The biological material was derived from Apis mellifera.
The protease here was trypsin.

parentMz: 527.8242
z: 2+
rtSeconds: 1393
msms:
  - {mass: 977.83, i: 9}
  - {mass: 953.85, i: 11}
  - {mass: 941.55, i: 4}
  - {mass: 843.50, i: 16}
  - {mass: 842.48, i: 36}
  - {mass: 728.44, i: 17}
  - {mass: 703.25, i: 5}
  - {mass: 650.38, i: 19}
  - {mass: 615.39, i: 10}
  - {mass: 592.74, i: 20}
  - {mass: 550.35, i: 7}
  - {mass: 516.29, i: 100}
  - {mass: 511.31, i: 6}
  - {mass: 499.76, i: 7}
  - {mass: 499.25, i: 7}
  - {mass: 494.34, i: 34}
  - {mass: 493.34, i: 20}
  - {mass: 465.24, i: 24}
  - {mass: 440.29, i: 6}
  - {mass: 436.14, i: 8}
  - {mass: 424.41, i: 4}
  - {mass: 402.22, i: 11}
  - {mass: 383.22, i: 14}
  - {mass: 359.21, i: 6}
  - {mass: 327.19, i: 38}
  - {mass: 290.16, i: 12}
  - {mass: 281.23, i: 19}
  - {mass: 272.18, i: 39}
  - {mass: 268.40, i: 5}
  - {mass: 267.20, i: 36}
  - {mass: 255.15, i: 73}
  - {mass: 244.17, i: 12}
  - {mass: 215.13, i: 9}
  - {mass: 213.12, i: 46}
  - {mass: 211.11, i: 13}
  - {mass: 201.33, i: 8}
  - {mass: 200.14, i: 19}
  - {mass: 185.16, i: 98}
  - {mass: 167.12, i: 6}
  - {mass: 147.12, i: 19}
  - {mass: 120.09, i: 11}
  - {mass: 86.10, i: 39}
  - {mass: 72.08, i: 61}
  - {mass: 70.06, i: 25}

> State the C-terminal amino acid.
R (arginine).

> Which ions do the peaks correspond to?
272.18 [y(2)+], 516.29 [y(4)+], 728.44 [y(6)+], 842.48 [y(7)+], 941.55 [y(8)+], 440.29 [b(4)+], 255.15 [y(2)-NH3+], 185.16 [a(2)+], 70.06 [Imm-P], 72.08 [Imm-V], 86.10 [Imm-L/I], 843.50 [y(7)+ isotope]

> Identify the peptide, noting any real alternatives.
LVNLVPFPR
Reliability: secure
Lower-ranked matches: n/a

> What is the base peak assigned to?
mz=516.29; ion=y(4)+; description=the last 4 residues (PFPR), charge 1+

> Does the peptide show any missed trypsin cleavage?
It has none.